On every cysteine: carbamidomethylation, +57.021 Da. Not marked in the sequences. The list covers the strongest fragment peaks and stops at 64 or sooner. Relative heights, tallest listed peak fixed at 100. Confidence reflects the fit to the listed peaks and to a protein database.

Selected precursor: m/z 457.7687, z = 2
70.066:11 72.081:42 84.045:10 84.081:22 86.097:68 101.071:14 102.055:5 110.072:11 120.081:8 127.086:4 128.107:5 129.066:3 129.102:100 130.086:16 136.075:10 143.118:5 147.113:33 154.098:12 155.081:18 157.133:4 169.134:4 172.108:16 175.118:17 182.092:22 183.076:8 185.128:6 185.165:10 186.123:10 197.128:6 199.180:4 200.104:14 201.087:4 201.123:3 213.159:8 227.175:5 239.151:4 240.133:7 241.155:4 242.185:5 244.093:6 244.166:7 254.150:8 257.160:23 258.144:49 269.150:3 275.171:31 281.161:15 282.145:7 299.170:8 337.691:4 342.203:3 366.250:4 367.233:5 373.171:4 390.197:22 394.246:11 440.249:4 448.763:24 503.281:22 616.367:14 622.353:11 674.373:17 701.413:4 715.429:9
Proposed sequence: QAVLLDQK, probability 0.99
Chemical formula: C40H71N11O13
Theoretical neutral mass: 913.5233 Da
Mass error: -0.5 ppm
Bond coverage: 6 of 7
Source protein: Villin-1 (Vil1, Q62468)
Position in protein: 462-469
Measured neutral mass: 913.523 Da
Termini: one end was not made by the enzyme
Order taken from the database: Q1-A2
Peak identities: V immonium 72.081 | Q-17 immonium 84.045 | K-17 immonium 84.081 | L/I immonium 86.097 | a1 101.071 | y1-18 129.102 | y1-17 130.086 | y1 147.113 | a2 172.108 | b2-18 182.092 | b2-17 183.076 | internal VL-28 185.165 | internal LL-28 199.180 | b2 200.104 | internal VL 213.159 | internal LL 227.175 | internal DQ 244.093 | y2-18 257.160 | y2-17 258.144 | y2 275.171 | b3-18 281.161 | b3-17 282.145 | b3 299.170 | internal LLD 342.203 | y3-17 373.171 | y3 390.197 | b4-18 394.246 | precursor-18^2 448.763 | y4 503.281 | y5 616.367 | b6-18 622.353 | y6 715.429

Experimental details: The sample material stems from Mus musculus. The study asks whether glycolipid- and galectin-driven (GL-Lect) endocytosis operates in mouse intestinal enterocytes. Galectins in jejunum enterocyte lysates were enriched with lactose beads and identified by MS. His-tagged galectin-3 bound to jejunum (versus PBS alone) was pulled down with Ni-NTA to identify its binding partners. Experimental condition: strain: C57BL/6; material: jejunum enterocytes. Protein cleavage by trypsin. The fragmentation method was HCD.